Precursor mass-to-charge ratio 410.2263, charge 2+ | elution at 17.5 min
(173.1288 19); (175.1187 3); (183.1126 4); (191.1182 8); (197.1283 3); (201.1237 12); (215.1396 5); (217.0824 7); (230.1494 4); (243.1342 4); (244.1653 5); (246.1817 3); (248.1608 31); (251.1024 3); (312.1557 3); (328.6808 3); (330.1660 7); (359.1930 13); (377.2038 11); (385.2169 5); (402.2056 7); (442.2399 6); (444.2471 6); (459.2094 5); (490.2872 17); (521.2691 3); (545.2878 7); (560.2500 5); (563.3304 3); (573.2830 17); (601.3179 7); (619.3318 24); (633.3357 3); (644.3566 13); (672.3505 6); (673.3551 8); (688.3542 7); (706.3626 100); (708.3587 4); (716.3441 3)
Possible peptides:
1) ISEIETK [99%]
Chemical formula: C35H62N8O14; Calculated monoisotopic mass: 818.4385 Da; Precursor mass error: -0.6 ppm; Backbone bonds with an ion: 5 of 6; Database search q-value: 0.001; Protein match: HupH hydrogenase expression protein C-terminal domain-containing protein (aq_669, O66900); Location: 117-123; Species: Aquifex aeolicus; Stretches of unproven order: T6-K7
Assigned peaks: a2 173.1288; b2-H2O 183.1126; b2 201.1237; int(EI-CO) 215.1396; int(SE) 217.0824; y2-H2O 230.1494; int(EI) 243.1342; y2 248.1608; b3-H2O 312.1557; b3 330.1660; y3-H2O 359.1930; y3 377.2038; int(SEIE) 459.2094; y4 490.2872; y5-H2O 601.3179; y5 619.3318; y6-H2O 688.3542; y6 706.3626

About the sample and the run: The biological material was derived from Aquifex aeolicus. Recorded for this sample: strain: VF5; material: cells; medium: SME mineral medium with thiosulfate under H2/CO2; time: late exponential phase; extract: total protein extract (5% SDS), S-Trap digestion. Peptides were produced with trypsin as the protease. Fragmentation was carried out by HCD, with Q Exactive as the instrument.